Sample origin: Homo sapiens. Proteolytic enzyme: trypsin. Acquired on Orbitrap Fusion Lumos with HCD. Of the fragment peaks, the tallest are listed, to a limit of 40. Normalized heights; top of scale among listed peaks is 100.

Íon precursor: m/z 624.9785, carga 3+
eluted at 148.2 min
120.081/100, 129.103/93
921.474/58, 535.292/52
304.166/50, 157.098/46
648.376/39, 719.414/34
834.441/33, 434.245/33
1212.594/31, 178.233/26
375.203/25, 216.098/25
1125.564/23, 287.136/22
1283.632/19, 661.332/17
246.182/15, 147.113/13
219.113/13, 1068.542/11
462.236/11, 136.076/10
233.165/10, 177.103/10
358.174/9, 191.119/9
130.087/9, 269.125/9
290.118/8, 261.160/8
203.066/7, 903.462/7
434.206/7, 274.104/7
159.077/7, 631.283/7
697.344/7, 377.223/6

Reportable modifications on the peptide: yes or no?
Yes, it carries carbamylation on the N-terminus.

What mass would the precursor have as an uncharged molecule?
The m/z less the proton mass (1.00728), all multiplied by 3, is 1871.914 Da.

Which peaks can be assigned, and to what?
y1 (147.113), y2 (246.182), y3 (377.223), y4 (434.245), y5 (535.292), y6 (648.376), y7 (719.414), y8 (834.441), y9 (921.474), y10 (1068.542), y11 (1125.564), y12 (1212.594), y13 (1283.632), b1 (157.098), b2 (304.166), b3 (375.203), b4 (462.236), b6 (661.332), y1-NH3 (130.087), y9-H2O (903.462), y14-H2O++ (697.344), a1 (129.103), AS internal (159.077), FA-CO internal (191.119), SD internal (203.066), SQ internal (216.098), FA internal (219.113), ASQ-H2O internal (269.125), SDA internal (274.104), ASQ internal (287.136), TGM internal (290.118), ASQA internal (358.174), FASQ internal (434.206), immonium F (120.081)

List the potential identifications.
(carb)-IFASQASGFSDALTGMVK, 0.90

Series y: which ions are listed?
y1, y2, y3, y4, y5, y6, y7, y8, y9, y10, y11, y12 and y13.

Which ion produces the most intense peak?
m/z 120.081 represents immonium F, namely the immonium ion of phenylalanine.

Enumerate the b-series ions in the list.
b1, b2, b3, b4 and b6.